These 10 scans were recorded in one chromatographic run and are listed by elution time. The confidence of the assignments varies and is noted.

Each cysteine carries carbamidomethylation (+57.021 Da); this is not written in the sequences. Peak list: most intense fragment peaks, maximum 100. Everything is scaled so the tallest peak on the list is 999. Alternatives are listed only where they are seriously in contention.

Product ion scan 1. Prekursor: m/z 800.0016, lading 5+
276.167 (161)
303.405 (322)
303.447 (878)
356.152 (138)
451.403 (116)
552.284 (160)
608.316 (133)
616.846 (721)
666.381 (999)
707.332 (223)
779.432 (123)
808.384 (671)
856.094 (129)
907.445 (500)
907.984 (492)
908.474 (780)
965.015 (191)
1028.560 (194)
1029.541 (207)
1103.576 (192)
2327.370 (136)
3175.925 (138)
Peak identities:
| m/z | ion |
|---|---|
| 276.167 | y2 |
| 552.284 | y10++ |
| 616.846 | b10++ |
| 666.381 | b11++ |
| 707.332 | y6 |
| 779.432 | b13++ |
| 808.384 | y7 |
| 907.445 | y8 |
| 907.984 | b15++ |
| 1028.560 | b17++ |
| 1103.576 | y10 |
Top hit: RRHAQLLLEDVPEEQLQQQM(ox)ESSEPVVTSQTDTR isolated at M+2
ID confidence: very likely, 85%
Runners-up: none found
Modified residues: oxidation on M20
Chemical formula: C165H273N51O62S

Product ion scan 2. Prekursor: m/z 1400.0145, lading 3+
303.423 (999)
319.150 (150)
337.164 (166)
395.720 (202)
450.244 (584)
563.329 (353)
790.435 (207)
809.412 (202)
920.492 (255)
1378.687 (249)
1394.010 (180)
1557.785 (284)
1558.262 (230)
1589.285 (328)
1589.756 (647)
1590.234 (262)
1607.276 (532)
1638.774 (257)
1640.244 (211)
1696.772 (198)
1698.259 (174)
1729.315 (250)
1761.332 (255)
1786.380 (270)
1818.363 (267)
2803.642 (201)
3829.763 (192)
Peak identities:
| m/z | ion |
|---|---|
| 319.150 | b3-H2O |
| 337.164 | b3 |
| 395.720 | y6++ |
| 450.244 | b4 |
| 563.329 | b5 |
| 790.435 | y6 |
| 809.412 | y14++ |
| 920.492 | b8 |
| 1638.774 | y28++ |
Top hit: HAQLLLEDVPEEQLQQQM(ox)ESSEPVVTSQTDTRMNLR isolated at M+2
ID confidence: toss-up, 40%
Runners-up: HAQLLLEDVPEEQLQ(deam)QQM(ox)ESSEPVVTSQTDTRMNLR isolated at M+1 (long shot, 5%); HAQLLLEDVPEEQLQQ(deam)QM(ox)ESSEPVVTSQTDTRMNLR isolated at M+1 (long shot, 5%)
The extra dalton could be deamidation or an isotope peak.

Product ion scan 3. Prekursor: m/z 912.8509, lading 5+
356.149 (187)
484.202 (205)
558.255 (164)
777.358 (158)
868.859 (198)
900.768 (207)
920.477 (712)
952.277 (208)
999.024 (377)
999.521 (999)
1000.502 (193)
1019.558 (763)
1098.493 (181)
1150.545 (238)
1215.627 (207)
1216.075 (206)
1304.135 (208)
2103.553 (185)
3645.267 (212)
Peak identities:
| m/z | ion |
|---|---|
| 484.202 | internal-PEEQ |
| 920.477 | b8 |
| 999.024 | y17++ |
| 999.521 | y17++ iso1 |
| 1000.502 | b17++ |
| 1019.558 | b9 |
| 2103.553 | y36-NH3++ |
Top hit: HAQLLLEDVPEEQLQQQMESSEPVVTSQTDTRMNLRNHK isolated at M+1
ID confidence: toss-up, 40%
Runners-up: none found

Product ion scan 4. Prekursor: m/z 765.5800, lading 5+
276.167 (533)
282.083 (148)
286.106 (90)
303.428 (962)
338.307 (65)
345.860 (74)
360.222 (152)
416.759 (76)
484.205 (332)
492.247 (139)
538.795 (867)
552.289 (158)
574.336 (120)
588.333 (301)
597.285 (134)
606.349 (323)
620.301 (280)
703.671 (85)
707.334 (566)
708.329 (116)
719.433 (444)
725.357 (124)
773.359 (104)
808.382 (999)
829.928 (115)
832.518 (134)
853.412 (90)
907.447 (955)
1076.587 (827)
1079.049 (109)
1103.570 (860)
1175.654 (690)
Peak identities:
| m/z | ion |
|---|---|
| 276.167 | y2 |
| 360.222 | b6++ |
| 416.759 | b7++ |
| 484.205 | internal-PEEQ |
| 492.247 | y4 |
| 538.795 | b9++ |
| 552.289 | y10++ |
| 588.333 | b10++ |
| 597.285 | internal-PEEQL |
| 606.349 | b5 |
| 620.301 | y5 |
| 707.334 | y6 |
| 719.433 | b6 |
| 808.382 | y7 |
| 829.928 | b14++ |
| 832.518 | b7 |
| 907.447 | y8 |
| 1076.587 | b9 |
| 1103.570 | y10 |
| 1175.654 | b10 |
Top hit: RHAQLLLEDVPEEQLQQQMESSEPVVTSQTDTR isolated at M+2
ID confidence: likely, 75%
Runners-up: RHAQLLLEDVPEEQLQQQ(deam)MESSEPVVTSQTDTR isolated at M+1 (long shot, 5%)
The extra dalton could be deamidation or an isotope peak.

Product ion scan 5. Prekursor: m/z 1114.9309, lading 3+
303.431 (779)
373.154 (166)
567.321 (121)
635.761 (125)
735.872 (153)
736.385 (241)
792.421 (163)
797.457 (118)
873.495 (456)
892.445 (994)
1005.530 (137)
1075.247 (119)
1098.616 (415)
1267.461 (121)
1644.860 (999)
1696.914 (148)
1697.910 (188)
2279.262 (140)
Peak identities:
| m/z | ion |
|---|---|
| 373.154 | internal-PQM(ox) |
| 735.872 | b13++ |
| 792.421 | b14++ |
| 873.495 | b8 |
| 892.445 | y8 |
| 1005.530 | y9 |
| 1098.616 | b10 |
| 1644.860 | y15 |
| 1696.914 | b15 |
| 1697.910 | b15 iso1 |
Top hit: ILTHSHIAPQPQM(ox)LIPAEQTLLPAGYIESR isolated at M+2
ID confidence: toss-up, 60%
Runners-up: none found

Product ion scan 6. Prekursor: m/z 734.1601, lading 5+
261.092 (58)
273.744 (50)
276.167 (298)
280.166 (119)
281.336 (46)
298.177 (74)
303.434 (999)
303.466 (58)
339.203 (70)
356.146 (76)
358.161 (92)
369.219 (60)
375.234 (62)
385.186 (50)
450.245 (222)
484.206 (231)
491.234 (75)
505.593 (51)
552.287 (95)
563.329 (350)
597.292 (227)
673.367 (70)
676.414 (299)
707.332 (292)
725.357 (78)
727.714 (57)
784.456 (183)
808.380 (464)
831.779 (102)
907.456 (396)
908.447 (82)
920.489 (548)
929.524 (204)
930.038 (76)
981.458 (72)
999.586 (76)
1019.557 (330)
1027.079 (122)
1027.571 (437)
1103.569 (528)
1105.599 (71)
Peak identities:
| m/z | ion |
|---|---|
| 261.092 | internal-ME |
| 276.167 | y2 |
| 356.146 | internal-PEE |
| 358.161 | internal-LED |
| 385.186 | internal-QQQ |
| 450.245 | b4 |
| 484.206 | internal-PEEQ |
| 552.287 | y10++ |
| 563.329 | b5 |
| 597.292 | internal-PEEQL |
| 676.414 | b6 |
| 707.332 | y6 |
| 808.380 | y7 |
| 907.456 | y8 |
| 920.489 | b8 |
| 1019.557 | b9 |
| 1103.569 | y10 |
Top hit: HAQLLLEDVPEEQLQQQMESSEPVVTSQTDTR isolated at M+1
ID confidence: very likely, 85%
Runners-up: none found
Modified residues: none
Chemical formula: C153H249N43O59S

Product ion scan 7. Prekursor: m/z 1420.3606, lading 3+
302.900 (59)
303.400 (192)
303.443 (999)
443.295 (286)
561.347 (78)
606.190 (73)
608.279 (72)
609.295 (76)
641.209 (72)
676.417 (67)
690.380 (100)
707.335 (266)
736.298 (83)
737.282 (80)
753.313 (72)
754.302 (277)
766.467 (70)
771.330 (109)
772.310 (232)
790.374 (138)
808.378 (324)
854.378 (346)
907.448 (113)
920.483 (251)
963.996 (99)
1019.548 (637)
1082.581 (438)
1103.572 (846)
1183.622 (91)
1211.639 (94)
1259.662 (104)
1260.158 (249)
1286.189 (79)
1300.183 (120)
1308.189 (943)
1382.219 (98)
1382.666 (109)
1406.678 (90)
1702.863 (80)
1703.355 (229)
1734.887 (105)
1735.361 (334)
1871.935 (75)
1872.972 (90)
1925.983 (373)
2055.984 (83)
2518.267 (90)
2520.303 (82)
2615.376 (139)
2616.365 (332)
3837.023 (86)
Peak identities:
| m/z | ion |
|---|---|
| 443.295 | y4 |
| 771.330 | b8-H2O |
| 772.310 | b8-NH3 |
| 1082.581 | y10 |
| 1183.622 | y11 |
| 1259.662 | y24++ |
| 1260.158 | y24++ iso1 |
| 1308.189 | y25++ |
| 1702.863 | y32-CH4SO++ |
| 1703.355 | y32-CH4SO++ iso1 |
| 1734.887 | y32++ |
| 1925.983 | y18 |
| 2055.984 | b39++ |
| 2518.267 | y24 |
| 2615.376 | y25 |
| 2616.365 | y25 iso1 |
Top hit: SNDGNTSIPEFAYVM(ox)PPPAVVEPTLESQSTPSPTEQPAKK isolated at M+2
ID confidence: toss-up, 60%
Runners-up: none found

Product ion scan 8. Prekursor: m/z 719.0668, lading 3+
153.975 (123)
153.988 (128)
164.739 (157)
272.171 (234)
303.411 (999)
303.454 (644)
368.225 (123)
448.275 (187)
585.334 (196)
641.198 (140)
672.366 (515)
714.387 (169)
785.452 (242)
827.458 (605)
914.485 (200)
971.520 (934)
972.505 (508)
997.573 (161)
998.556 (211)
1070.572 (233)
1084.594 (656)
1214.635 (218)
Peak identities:
| m/z | ion |
|---|---|
| 448.275 | y4 |
| 585.334 | y5 |
| 672.366 | b6 |
| 714.387 | y6 |
| 785.452 | b7 |
| 827.458 | y7 |
| 914.485 | b8 |
| 971.520 | b9 |
| 997.573 | y9 |
| 1070.572 | b10 |
| 1084.594 | y10 |
| 1214.635 | b12 |
Top hit: VSRDTLLEGVSGILEHSLTK isolated at M+1
ID confidence: near certain, 99%
Runners-up: none found
Modified residues: none
Chemical formula: C93H160N26O32
From protein: Large ribosomal subunit protein uL1 (Dvir\GJ11814, B4LDM3)
Species: Drosophila virilis

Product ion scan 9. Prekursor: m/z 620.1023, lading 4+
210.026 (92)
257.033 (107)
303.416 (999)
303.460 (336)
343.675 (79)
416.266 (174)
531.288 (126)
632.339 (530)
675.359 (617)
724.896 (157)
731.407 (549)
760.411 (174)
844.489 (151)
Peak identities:
| m/z | ion |
|---|---|
| 416.266 | y3 |
| 531.288 | y4 |
| 632.339 | y5 |
| 675.359 | b13++ |
| 724.896 | b14++ |
| 731.407 | y6 |
| 760.411 | b15++ |
| 844.489 | y7 |
Top hit: LALKHSLVGAEDDVALIVTDLQR isolated at M+1
ID confidence: very likely, 90%
Runners-up: none found
Modified residues: none
Chemical formula: C109H186N30O35
From protein: Ribosomal L1 domain-containing protein CG13096 (Dvir\GJ18198, B4M8W4)
Species: Drosophila virilis

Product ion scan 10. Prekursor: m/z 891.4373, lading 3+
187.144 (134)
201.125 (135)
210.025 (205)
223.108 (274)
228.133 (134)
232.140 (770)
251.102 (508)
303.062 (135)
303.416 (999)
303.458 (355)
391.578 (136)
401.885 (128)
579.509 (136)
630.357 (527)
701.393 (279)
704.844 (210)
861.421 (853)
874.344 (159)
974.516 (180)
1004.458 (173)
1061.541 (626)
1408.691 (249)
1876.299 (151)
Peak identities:
| m/z | ion |
|---|---|
| 201.125 | internal-SI |
| 223.108 | internal-SY-CO |
| 228.133 | internal-LN |
| 232.140 | y2 |
| 251.102 | internal-SY |
| 630.357 | y6 |
| 701.393 | y7 |
| 704.844 | y13++ |
| 861.421 | y8 |
| 974.516 | y9 |
| 1004.458 | b9-NH3 |
| 1061.541 | y10 |
| 1408.691 | y13 |
Top hit: MLNSNSNFIIEPSYSICAGLIDGR isolated at M+1
ID confidence: very likely, 85%
Runners-up: none found
Modified residues: only the fixed ones
Chemical formula: C115H183N31O38S2
From protein: M-phase phosphoprotein 6 (Dvir\GJ16137, B4MDN7)
Species: Drosophila virilis

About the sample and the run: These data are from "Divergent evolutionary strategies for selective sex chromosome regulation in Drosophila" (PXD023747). The sample was prepared from Drosophila virilis. The study asks how the dosage compensation complex selects X-chromosome binding sites in Drosophila virilis compared with D. melanogaster. FLAG-tagged virilis MSL2 was affinity-purified and its interacting proteins identified by label-free mass spectrometry against FLAG-only control pull-downs, with 4 biological replicates each. Experimental condition: treatment: FLAG pull-down of MSL2vir-FLAG; extract: anti-FLAG affinity purification, on-bead tryptic digest. Digestion enzyme: trypsin. MS/MS on Q Exactive HF, fragmentation by HCD.